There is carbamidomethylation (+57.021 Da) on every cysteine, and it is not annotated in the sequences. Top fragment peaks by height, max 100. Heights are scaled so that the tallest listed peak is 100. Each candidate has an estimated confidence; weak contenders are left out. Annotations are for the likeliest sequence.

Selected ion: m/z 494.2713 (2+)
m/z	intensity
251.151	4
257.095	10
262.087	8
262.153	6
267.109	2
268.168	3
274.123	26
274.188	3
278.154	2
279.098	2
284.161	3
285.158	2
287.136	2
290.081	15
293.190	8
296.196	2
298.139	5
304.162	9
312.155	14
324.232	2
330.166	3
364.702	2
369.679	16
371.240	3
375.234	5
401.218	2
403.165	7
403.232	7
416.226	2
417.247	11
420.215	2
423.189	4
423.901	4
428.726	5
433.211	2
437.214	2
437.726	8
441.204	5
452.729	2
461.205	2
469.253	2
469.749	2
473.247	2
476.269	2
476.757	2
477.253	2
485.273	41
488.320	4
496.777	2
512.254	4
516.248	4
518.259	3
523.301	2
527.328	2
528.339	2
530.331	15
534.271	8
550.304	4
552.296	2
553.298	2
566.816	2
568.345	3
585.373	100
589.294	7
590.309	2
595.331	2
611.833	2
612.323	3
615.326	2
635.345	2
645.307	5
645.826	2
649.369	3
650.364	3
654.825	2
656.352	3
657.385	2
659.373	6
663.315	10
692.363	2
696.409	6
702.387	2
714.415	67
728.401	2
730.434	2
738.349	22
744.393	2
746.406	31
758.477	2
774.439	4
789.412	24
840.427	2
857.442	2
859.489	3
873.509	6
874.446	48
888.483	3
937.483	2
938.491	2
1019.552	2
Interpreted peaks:
y2	262.153
y3	375.234
y4	488.320
y5	585.373
y5++	293.190
y6	714.415
y7	874.446
y7++	437.726
b2	274.123
b3	403.165
y5-NH3	568.345
y6-H2O	696.409
y7-H2O++	428.726
CE-CO internal	262.087
CE internal	290.081
Suggested sequence: ICEPLLSR
ID confidence: high
Chemical formula: C42H74N12O13S | Calculated mass: 986.5219 Da | Precursor error: +6.2 ppm | Intensity explained: 44% | Organism: Myxococcus xanthus | Stretches of unproven order: S7-R8
Probable co-eluting peptide: EHVALVVGQVSGHEGVPVR [z=4] - b2 267.109, y2 274.188, y3 371.240, b4 437.214, y5 527.328, b6 649.369, y9 937.483

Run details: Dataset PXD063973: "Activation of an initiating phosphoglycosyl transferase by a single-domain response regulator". This sample is of Myxococcus xanthus DK 1622 origin. Conditions of this sample: strain: DK1622 background; material: cells. Proteins were proteolysed with trypsin. Recorded with HCD fragmentation (instrument: Orbitrap Exploris 480).